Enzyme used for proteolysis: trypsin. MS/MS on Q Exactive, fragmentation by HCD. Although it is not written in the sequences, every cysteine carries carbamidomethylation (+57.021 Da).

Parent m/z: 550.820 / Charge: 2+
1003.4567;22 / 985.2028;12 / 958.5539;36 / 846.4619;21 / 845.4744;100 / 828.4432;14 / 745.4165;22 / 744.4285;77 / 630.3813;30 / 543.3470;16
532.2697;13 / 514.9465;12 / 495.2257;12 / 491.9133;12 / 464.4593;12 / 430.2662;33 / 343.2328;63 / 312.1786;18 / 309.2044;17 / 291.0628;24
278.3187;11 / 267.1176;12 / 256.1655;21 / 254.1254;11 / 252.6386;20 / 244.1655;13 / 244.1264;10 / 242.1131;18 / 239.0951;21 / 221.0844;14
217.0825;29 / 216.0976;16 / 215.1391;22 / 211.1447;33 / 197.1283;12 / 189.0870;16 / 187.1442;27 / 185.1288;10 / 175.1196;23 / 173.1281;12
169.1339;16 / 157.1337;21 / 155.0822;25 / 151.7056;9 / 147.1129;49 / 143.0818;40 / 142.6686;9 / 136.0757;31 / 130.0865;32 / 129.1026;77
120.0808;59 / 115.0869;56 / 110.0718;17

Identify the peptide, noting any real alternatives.
AALTNSLSPVK, probability 99%

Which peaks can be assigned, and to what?
a(2) at 115.0869 | y(1)-H2O at 129.1026 | y(1)-NH3 at 130.0865 | b(2) at 143.0818 | y(1) at 147.1129 | AL-CO internal at 157.1337 | PV-CO internal at 169.1339 | AL internal at 185.1288 | LT-CO internal at 187.1442 | PV internal at 197.1283 | LT internal at 215.1391 | TN internal at 216.0976 | b(3) at 256.1655 | y(3) at 343.2328 | y(4) at 430.2662 | y(5) at 543.3470 | y(6) at 630.3813 | y(7) at 744.4285 | y(8)-NH3 at 828.4432 | y(8) at 845.4744 | y(9) at 958.5539

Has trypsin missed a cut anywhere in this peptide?
Zero missed sites.